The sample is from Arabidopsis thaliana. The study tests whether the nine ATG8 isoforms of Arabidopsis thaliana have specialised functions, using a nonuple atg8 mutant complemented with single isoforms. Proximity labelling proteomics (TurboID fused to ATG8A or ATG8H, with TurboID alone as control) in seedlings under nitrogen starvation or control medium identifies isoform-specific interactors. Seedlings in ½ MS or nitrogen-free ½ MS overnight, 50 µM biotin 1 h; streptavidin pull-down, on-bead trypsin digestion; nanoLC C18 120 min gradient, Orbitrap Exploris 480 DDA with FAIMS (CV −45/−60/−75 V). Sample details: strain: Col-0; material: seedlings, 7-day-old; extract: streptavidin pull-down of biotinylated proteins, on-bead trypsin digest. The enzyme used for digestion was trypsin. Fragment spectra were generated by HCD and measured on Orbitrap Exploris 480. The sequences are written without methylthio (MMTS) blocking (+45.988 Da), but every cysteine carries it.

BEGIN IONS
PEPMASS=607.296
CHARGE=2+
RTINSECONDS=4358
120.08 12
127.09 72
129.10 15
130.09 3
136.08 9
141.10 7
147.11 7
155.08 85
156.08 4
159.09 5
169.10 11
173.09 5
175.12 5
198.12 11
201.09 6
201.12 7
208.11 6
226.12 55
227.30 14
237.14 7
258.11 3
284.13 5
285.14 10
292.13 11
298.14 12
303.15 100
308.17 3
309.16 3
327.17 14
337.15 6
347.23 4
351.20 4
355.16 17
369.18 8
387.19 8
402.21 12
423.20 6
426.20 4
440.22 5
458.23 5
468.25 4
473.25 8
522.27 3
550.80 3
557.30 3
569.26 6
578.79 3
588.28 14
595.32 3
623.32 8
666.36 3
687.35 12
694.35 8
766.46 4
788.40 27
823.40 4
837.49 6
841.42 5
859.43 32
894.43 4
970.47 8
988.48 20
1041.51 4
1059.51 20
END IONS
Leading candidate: GPAEATVDAVHF (high, 99%)
Modifications: none
Calculated mass: 1212.5775 Da
Bonds covered: 10 of 11
Source protein: Phragmoplastin DRP1C (DRP1C, Q8LF21)
Taxon: Arabidopsis thaliana
Measured neutral mass: 1212.577 Da
Specificity: one end was not made by the enzyme
Peak assignments: 303.15 -> y2 | 402.21 -> y3 | 473.25 -> y4 | 588.28 -> y5 | 687.35 -> y6 | 788.40 -> y7 | 859.43 -> y8 | 988.48 -> y9 | 1059.51 -> y10 | 578.79 -> y11++ | 155.08 -> b2 | 226.12 -> b3 | 355.16 -> b4 | 426.20 -> b5 | 285.14 -> y2-H2O | 841.42 -> y8-H2O | 970.47 -> y9-H2O | 1041.51 -> y10-H2O | 208.11 -> b3-H2O | 337.15 -> b4-H2O | 127.09 -> a2 | 198.12 -> a3 | 327.17 -> a4 | 141.10 -> int. PA-CO | 169.10 -> int. PA | 173.09 -> int. AT | 201.09 -> int. AE | 201.12 -> int. TV | 237.14 -> int. VH | 298.14 -> int. PAE | 308.17 -> int. AVH | 369.18 -> int. PAEA | 387.19 -> int. ATVD | 423.20 -> int. DAVH | 120.08 -> immonium F